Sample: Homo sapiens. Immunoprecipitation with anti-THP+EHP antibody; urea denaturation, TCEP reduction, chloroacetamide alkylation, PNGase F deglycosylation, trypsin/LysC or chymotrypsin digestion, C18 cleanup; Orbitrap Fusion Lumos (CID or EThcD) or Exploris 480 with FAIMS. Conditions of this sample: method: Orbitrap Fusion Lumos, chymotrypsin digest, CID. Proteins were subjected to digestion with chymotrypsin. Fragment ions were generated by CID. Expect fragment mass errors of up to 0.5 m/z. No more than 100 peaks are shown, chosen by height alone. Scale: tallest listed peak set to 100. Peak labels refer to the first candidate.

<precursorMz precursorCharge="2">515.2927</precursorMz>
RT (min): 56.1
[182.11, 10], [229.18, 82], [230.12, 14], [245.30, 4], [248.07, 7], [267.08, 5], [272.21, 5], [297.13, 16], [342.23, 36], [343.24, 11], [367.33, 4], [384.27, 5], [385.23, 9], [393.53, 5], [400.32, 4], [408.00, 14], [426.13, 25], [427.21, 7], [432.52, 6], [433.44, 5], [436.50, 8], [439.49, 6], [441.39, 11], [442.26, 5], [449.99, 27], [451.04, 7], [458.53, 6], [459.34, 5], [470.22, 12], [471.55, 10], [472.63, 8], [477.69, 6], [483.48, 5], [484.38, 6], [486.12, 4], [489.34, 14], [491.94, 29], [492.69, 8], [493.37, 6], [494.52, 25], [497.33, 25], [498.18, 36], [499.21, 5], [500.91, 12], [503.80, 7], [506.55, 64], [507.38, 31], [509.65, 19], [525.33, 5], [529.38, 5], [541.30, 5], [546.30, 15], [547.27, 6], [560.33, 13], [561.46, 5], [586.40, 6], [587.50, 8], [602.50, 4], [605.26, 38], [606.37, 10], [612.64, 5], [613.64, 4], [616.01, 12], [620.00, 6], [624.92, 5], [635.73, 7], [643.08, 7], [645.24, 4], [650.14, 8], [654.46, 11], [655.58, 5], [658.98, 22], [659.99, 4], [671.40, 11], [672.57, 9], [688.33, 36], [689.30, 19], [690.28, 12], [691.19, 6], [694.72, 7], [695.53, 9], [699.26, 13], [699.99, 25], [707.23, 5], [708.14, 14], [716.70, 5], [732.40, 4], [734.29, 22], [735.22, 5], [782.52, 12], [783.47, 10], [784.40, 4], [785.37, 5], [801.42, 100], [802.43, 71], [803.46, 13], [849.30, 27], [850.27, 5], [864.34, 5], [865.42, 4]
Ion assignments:
229.18: y2 +PL
342.23: y3 +L
470.22: y4 +Q
541.30: y5 +A
654.46: y6 +I
782.52: y7 +K
248.07: b2 +SC(cam)
489.34: b4 +KI
560.33: b5 +A
688.33: b6 +Q
801.42: b7 +L
671.40: b6-NH3
506.55: prec-H2O^2
561.46: b5 13C
655.58: y6 13C
689.30: b6 13C
Possible identities:
  SC(cam)KIAQLPL	99%
Mods: carbamidomethylation on C2
Chemical formula: C45H80N12O13S
Monoisotopic mass: 1028.5689 Da
Mass error: +1.9 ppm
Intensity explained: 32%
Bonds covered: 6 of 8
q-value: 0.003
Order not shown by the fragments: S1-C2, P8-L9